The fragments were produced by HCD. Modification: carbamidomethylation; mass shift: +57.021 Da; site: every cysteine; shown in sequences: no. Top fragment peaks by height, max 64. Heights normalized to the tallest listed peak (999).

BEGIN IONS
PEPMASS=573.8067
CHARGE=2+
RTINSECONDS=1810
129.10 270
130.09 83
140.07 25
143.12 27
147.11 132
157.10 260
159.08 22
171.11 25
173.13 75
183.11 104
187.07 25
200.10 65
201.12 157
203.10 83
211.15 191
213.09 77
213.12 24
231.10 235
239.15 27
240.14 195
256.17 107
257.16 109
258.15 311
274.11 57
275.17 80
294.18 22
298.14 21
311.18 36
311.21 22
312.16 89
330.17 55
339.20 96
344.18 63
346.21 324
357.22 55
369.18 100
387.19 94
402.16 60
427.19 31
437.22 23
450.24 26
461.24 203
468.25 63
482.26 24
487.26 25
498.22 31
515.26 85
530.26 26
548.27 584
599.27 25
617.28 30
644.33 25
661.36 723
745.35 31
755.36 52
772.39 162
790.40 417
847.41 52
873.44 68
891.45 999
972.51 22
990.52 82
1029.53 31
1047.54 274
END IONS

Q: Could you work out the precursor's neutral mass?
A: A neutral mass of 1145.599 Da follows from (m/z − 1.00728) × 2.

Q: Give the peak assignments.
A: y1+ +K (147.11); y2+ +Q (275.17); y3+ +A (346.21); y4+ +D (461.24); y5+ +S (548.27); y6+ +L (661.36); y7+ +E (790.40); y8+ +T (891.45); y9+ +V (990.52); y10+ +G (1047.54); b2+ +VG (157.10); b3+ +V (256.17); b4+ +T (357.22); y1-NH3+ (130.09); y2-H2O+ (257.16); y2-NH3+ (258.15); y5-H2O+ (530.26); y6-NH3+ (644.33); y7-H2O+ (772.39); y7-NH3++ (387.19); y8-H2O+ (873.44); y8-H2O++ (437.22); y9-H2O+ (972.51); y10-H2O+ (1029.53); b4-H2O+ (339.20); b5-H2O+ (468.25); a2+ (129.10); DA-CO internal (159.08); VT-CO internal (173.13); VT-H2O internal (183.11); DA internal (187.07); AQ internal (200.10); VT internal (201.12); TE-CO internal (203.10); TE-H2O internal (213.09); TE internal (231.10); SDA internal (274.11); VTE-H2O internal (312.16); VTE internal (330.17); TEL internal (344.18); SDAQ internal (402.16)

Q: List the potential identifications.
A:
* VGVTELSDAQK [high]

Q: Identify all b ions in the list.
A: b2, b3 and b4.

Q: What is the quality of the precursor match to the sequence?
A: The theoretical value, m/z 573.8037, yields a relative error of +5.3 ppm.

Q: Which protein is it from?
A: SURP and G-patch domain-containing protein 1 (SUGP1, Q8IWZ8), residues 432 to 442.